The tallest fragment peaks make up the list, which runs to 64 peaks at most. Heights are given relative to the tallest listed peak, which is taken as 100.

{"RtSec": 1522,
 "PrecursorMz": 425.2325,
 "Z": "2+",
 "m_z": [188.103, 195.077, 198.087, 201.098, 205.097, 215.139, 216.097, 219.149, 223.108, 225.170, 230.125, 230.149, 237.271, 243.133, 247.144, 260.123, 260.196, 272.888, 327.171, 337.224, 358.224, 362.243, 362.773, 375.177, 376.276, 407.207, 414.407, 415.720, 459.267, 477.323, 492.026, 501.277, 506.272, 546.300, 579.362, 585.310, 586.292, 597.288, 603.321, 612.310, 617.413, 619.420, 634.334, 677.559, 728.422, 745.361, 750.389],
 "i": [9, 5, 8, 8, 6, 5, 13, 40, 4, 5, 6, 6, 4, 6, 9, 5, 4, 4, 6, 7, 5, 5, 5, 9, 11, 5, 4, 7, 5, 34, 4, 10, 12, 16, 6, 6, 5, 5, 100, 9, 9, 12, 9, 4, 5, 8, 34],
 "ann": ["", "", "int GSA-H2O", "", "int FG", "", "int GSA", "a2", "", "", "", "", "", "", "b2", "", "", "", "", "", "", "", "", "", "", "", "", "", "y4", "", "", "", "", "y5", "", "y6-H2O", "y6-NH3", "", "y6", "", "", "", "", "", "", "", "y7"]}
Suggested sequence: VFGSAVNR [99%]
Calculated monoisotopic mass: 848.4505 Da | Cleavages seen: 4 of 7 | Organism: Chaetomium thermophilum | Stretches of unproven order: A5-R8

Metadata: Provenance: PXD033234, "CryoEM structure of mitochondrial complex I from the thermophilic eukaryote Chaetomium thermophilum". Material from Thermochaetoides thermophila was analysed. Sample details: material: purified mitochondrial complex I. Protease for the digest: trypsin. The fragmentation method was HCD, and the measurements were made on Orbitrap Fusion Lumos.